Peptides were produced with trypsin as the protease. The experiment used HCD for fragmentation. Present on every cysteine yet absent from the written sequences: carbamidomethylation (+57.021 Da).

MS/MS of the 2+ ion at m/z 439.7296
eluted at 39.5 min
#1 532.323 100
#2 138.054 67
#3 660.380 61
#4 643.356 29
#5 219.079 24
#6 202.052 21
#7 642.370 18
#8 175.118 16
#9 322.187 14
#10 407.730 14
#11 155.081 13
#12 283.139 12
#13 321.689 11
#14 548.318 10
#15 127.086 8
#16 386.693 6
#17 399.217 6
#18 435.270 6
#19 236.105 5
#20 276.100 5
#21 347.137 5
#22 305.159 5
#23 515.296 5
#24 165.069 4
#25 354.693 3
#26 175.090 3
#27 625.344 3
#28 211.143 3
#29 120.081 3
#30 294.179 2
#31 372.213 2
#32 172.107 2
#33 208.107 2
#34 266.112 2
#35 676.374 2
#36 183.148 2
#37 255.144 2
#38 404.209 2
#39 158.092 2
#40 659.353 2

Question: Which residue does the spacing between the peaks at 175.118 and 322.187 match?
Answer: Spacing 147.069 -> phenylalanine (F), residue mass 147.068.

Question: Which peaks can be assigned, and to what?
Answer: 532.323 (y4+), 660.380 (y5+), 643.356 (y5-NH3+), 219.079 (b2+), 175.118 (y1+), 322.187 (y2+), 407.730 (p-CH4SO++), 155.081 (b2-CH4SO+), 283.139 (b3-CH4SO+), 435.270 (y3+), 276.100 (internal-M[+15.9949]Q), 347.137 (b3+), 305.159 (y2-NH3+), 515.296 (y4-NH3+), 211.143 (internal-PL), 120.081 (immonium F), 372.213 (y6-CH4SO++), 183.148 (internal-PL-CO), 404.209 (y6++), 158.092 (y1-NH3+)

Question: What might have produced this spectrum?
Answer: AM[+15.9949]QPLFR, probability 0.99

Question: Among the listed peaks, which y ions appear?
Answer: y1, y2, y3, y4, y5 and y6.

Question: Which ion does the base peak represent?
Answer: The annotation at m/z 532.323 is y4+, which stands for the last 4 residues (PLFR), charge 1+.

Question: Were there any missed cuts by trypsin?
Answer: No.